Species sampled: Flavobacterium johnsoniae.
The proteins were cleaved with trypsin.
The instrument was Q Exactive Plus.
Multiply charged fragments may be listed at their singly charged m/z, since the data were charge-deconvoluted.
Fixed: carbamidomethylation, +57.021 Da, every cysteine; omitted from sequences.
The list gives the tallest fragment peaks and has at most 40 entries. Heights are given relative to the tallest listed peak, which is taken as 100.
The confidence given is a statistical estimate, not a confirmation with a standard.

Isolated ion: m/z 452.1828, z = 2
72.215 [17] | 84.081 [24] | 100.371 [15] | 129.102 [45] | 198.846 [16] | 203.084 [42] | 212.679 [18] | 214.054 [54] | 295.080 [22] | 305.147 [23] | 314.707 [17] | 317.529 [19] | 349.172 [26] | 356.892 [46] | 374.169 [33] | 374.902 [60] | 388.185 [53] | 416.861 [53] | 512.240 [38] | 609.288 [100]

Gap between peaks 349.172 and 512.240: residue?
The separation is 163.068, consistent with tyrosine (Y) at residue mass 163.063.

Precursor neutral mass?
First m/z − 1.00728, then × 2: 902.351 Da.

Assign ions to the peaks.
* 349.172 = y3
* 512.240 = y4
* 609.288 = y5
* 305.147 = y5(2+)
* 295.080 = b2
* 129.102 = y1-18
* 84.081 = imm. K-17

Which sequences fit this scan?
M(ox)M(ox)PYSDK [firm]

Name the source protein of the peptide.
Uncharacterized protein (SAMN05444388_108163, A0A1M5RIA7), residues 118 to 124 (not unique: other genes encoding it, 3).